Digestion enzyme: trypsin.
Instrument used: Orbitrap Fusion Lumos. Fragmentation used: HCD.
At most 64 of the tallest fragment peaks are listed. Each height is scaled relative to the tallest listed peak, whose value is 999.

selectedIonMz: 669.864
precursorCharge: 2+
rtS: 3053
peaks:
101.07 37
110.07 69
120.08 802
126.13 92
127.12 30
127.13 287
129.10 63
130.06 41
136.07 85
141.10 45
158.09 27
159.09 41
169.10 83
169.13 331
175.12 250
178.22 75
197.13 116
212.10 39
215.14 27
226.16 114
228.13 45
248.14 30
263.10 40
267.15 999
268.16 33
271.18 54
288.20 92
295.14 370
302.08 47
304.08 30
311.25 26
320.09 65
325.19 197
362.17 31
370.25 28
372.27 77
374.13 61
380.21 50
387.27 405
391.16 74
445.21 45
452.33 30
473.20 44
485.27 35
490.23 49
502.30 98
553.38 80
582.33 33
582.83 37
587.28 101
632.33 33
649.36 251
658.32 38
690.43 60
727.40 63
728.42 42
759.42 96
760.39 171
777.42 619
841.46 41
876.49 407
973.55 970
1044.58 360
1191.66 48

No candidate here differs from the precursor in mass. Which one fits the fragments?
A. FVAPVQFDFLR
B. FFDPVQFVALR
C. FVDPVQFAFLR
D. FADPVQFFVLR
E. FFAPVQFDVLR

It's E: FFAPVQFDVLR. How many b and y ions does each candidate match? 3 for A, 5 for B, 4 for C, 5 for D and 12 for E.

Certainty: secure, 99%
Ion assignments:
m/z 267.15: a2
m/z 973.55: y8
m/z 120.08: immonium F
m/z 777.42: y6
m/z 876.49: y7
m/z 387.27: y3
m/z 295.14: b2
m/z 1044.58: y9
m/z 169.13: int. PV-CO
m/z 649.36: y5
m/z 175.12: y1
m/z 325.19: y5²⁺
m/z 760.39: y6-NH3
m/z 197.13: int. PV
m/z 587.28: int. PVQFD
m/z 502.30: y4
m/z 759.42: y6-H2O
m/z 288.20: y2
m/z 169.10: int. AP
m/z 391.16: int. QFD
m/z 271.18: y2-NH3
m/z 380.21: y6-H2O²⁺
m/z 490.23: int. VQFD
m/z 1191.66: y10
m/z 228.13: int. VQ
m/z 141.10: int. AP-CO
m/z 263.10: int. FD
m/z 101.07: immonium Q
m/z 485.27: y4-NH3
m/z 268.16: int. APV
m/z 362.17: int. FDV
m/z 370.25: y3-NH3
m/z 158.09: y1-NH3